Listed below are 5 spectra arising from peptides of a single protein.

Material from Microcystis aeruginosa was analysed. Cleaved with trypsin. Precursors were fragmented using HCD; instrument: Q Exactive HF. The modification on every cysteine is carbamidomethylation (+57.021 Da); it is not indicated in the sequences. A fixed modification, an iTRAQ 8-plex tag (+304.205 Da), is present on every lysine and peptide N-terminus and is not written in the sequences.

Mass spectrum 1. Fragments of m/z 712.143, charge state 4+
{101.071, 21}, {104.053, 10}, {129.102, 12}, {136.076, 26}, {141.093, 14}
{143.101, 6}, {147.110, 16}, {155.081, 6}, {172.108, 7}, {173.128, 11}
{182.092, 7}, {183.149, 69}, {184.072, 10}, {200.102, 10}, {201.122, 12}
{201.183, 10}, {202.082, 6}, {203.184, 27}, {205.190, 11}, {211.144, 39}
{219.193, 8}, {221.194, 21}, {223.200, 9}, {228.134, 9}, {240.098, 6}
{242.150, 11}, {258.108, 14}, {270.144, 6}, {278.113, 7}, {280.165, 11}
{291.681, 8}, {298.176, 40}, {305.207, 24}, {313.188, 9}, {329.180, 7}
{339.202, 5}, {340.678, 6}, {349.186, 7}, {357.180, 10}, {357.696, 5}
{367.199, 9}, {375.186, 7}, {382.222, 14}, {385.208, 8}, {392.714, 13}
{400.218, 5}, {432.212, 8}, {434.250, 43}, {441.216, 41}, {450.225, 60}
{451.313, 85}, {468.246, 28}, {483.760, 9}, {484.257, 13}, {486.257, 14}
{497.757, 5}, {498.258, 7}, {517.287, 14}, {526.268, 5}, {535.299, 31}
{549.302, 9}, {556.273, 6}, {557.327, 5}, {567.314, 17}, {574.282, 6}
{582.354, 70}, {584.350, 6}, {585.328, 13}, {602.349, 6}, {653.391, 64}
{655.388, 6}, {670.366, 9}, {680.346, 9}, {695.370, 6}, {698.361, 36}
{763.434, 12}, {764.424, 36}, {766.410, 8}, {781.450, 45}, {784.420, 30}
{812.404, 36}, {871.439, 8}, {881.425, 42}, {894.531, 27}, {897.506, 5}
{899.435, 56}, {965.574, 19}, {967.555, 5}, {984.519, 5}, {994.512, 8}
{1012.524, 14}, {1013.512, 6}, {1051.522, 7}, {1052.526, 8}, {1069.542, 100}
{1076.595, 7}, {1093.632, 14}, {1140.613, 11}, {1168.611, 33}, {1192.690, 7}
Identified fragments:
101.071  imm(Q)
104.053  imm(M)
136.076  imm(Y)
172.108  int QA-CO
173.128  int SL-CO
183.149  int PI-CO
184.072  int NS-H2O
200.102  int QA
201.122  int SL
202.082  int NS
211.144  int PI
228.134  int VQ
242.150  int IQ
278.113  int YN
280.165  int PIS-H2O
291.681  y2++
298.176  int PIS
329.180  int TVQ
375.186  int SSTV
385.208  int PISS
400.218  int TVQA
434.250  b1
451.313  y1
517.287  b2-H2O
535.299  b2
582.354  y2
653.391  y3
670.366  a3
680.346  b3-H2O
698.361  b3
763.434  y4-H2O
764.424  y4-NH3
781.450  y4
812.404  b4
871.439  a5
881.425  b5-H2O
894.531  y5
899.435  b5
965.574  y6
984.519  a6
994.512  b6-H2O
1012.524  b6
1051.522  b7-H2O
1052.526  b7-H2O M+1
1069.542  b7
1076.595  y7-NH3
1093.632  y7
1140.613  a8
1168.611  b8
1192.690  y8
Leading candidate: ETYNSLGVPISSTVQAIQAMK
Match confidence: 99%

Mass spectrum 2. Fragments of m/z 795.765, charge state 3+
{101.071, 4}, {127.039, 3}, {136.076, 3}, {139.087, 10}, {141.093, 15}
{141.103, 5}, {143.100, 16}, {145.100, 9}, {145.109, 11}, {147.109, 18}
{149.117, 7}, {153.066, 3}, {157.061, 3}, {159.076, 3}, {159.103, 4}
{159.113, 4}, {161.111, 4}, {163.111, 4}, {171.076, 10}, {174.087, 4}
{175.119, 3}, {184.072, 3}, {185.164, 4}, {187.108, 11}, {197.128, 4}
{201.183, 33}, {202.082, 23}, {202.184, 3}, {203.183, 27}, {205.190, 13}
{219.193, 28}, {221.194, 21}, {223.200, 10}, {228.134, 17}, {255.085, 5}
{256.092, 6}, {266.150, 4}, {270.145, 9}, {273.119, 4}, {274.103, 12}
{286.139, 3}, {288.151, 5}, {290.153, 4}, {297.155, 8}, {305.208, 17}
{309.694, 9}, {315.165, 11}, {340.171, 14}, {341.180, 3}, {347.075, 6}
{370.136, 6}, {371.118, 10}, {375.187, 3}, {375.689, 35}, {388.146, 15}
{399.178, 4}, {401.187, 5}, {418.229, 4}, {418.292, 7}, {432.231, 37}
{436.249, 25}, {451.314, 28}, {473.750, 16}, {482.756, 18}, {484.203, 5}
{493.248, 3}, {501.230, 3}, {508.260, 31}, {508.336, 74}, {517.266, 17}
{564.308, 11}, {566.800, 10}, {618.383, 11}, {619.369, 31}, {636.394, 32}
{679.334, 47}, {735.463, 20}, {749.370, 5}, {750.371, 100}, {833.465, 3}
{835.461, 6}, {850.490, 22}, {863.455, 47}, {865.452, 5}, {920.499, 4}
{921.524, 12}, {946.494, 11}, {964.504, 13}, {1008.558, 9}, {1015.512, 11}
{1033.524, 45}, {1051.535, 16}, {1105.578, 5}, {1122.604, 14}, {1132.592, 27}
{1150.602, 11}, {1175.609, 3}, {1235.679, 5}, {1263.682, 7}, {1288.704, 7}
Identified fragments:
101.071  imm(Q)
159.076  int SA
159.113  int SV-CO
174.087  int NS-CO
184.072  int NS-H2O
187.108  int SV
202.082  int NS
228.134  int IN
256.092  int SAD-H2O
270.145  int TSV-H2O
273.119  int NSA
274.103  int SAD
286.139  int ADV
288.151  int TSV
297.155  int INS-H2O
305.208  intact tag
315.165  int INS
388.146  int NSAD
436.249  b1
451.314  y1
508.336  y2
564.308  b2
618.383  y3-H2O
619.369  y3-NH3
636.394  y3
679.334  b3
735.463  y4
750.371  b4
833.465  y5-NH3
835.461  a5
850.490  y5
863.455  b5
921.524  y6
946.494  b6-H2O
964.504  b6
1008.558  y7
1033.524  b7-H2O
1051.535  b7
1105.578  y8-NH3
1122.604  y8
1132.592  b8-H2O
1150.602  b8
1235.679  y9
1263.682  b9
Leading candidate: MQDAITSVINSADVQGK
Match confidence: 99%

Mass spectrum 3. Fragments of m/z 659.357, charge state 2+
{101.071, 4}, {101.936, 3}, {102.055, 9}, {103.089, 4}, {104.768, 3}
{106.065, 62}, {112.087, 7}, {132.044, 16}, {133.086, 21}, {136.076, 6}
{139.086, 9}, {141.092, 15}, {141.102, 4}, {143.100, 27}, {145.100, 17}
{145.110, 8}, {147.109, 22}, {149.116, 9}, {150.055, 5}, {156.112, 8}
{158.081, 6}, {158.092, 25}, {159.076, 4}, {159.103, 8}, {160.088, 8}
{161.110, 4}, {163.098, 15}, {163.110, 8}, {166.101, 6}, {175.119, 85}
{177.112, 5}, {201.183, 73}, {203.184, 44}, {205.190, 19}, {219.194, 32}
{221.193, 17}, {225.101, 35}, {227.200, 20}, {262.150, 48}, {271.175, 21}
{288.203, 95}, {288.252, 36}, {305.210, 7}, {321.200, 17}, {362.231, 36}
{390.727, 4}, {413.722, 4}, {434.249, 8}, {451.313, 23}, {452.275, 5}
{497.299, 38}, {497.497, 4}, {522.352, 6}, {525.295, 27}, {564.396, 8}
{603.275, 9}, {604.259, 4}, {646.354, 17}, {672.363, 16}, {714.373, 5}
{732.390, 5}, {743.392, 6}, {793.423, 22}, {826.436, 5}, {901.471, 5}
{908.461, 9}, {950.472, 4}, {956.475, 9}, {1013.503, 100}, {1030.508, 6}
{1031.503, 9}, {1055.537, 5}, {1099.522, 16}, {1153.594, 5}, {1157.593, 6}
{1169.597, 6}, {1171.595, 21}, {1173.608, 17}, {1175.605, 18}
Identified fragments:
102.055  imm(E)
112.087  imm(R-NH3)
136.076  imm(Y)
158.092  y1-NH3
175.119  y1
271.175  y2-NH3
288.203  y2
305.210  intact tag
362.231  b1
497.299  a2
525.295  b2
646.354  y6
672.363  b3
743.392  b4
793.423  y7
826.436  b5-H2O
901.471  b6
956.475  y8
1030.508  b7
Leading candidate: GYFATGELR
Match confidence: 99%

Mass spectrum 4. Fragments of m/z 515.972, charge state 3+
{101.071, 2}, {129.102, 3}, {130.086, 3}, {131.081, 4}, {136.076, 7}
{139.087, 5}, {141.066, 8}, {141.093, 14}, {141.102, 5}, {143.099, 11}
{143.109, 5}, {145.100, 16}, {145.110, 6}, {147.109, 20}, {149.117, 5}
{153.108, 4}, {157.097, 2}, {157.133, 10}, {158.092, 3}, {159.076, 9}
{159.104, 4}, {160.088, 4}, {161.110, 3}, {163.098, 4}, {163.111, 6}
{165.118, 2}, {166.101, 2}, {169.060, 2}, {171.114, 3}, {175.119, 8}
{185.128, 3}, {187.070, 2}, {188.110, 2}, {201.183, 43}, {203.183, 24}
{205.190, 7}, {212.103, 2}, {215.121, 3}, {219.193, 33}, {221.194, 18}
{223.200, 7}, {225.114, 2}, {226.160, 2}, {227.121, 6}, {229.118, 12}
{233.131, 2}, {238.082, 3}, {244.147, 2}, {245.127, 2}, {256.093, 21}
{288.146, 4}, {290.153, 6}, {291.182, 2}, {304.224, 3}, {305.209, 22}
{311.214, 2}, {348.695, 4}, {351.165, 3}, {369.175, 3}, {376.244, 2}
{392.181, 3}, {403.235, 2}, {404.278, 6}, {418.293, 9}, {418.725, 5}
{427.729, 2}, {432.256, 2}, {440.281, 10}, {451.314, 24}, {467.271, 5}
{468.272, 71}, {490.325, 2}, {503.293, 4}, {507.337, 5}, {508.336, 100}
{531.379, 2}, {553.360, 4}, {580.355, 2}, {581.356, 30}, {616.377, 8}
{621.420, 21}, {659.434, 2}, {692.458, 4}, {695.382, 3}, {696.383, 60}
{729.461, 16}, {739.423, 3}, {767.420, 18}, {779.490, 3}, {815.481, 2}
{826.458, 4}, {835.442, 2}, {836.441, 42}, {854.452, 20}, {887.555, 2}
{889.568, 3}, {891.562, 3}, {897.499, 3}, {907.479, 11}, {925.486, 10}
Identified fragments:
131.081  int AS-CO
136.076  imm(Y)
141.066  int AS-H2O
157.133  int AL-CO
159.076  int AS
171.114  int LG
185.128  int AL
187.070  int DA
226.160  y1++
229.118  int LD
305.209  intact tag
311.214  y3++
440.281  a1
451.314  y1
468.272  b1
490.325  y2-H2O
508.336  y2
553.360  a2
581.356  b2
621.420  y3
692.458  y4
696.383  b3
739.423  a4
767.420  b4
779.490  y5
826.458  a5
836.441  b5-H2O
854.452  b5
897.499  a6
907.479  b6-H2O
925.486  b6
Leading candidate: YLDASALGK
Match confidence: 99%

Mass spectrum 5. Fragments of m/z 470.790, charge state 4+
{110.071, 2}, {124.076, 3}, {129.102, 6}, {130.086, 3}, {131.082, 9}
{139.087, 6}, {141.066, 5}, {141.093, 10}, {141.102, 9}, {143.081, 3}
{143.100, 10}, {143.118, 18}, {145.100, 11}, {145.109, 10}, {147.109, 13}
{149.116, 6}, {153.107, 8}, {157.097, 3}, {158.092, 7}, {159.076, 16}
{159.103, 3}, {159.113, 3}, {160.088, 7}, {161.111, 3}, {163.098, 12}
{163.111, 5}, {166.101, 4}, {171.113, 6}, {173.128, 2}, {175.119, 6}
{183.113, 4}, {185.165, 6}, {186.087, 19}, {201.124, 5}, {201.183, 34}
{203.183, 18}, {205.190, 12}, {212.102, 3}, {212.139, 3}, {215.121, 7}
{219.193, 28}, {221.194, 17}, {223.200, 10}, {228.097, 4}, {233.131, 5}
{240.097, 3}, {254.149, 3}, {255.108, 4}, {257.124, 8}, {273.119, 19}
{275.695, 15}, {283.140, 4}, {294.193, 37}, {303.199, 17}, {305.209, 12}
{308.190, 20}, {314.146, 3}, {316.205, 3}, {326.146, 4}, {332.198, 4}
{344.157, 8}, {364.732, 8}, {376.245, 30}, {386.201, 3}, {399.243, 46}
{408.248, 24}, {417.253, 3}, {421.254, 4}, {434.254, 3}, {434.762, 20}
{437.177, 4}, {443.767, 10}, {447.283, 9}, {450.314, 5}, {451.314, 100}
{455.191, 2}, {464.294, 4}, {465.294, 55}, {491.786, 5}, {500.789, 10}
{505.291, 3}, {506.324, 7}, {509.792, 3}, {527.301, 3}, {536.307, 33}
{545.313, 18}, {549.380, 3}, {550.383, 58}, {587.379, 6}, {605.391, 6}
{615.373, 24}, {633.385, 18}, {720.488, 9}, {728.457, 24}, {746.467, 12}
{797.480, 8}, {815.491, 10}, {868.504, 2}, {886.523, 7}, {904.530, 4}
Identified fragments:
255.108  int SAN-H2O
257.124  int ANA
273.119  int SAN
275.695  y2++
305.209  intact tag
314.146  int NAAG
344.157  int SANA
376.245  b1
386.201  int ISAN
447.283  b2
451.314  y1
506.324  a3
550.383  y2
605.391  a4
615.373  b4-H2O
633.385  b4
720.488  y4
728.457  b5-H2O
746.467  b5
815.491  b6-H2O
886.523  b7-H2O
904.530  b7
Leading candidate: AASVISANAAGIVK
Match confidence: 99%

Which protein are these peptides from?
Allophycocyanin beta subunit (apcB, B0JRU8).

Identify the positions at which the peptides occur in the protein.
MQDAITSVINSADVQGK (1-17), YLDASALGK (18-26), GYFATGELR (29-37), AASVISANAAGIVK (40-53), ETYNSLGVPISSTVQAIQAMK (114-134).

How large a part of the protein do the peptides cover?
Coverage by residue: 70 of 161 (43%).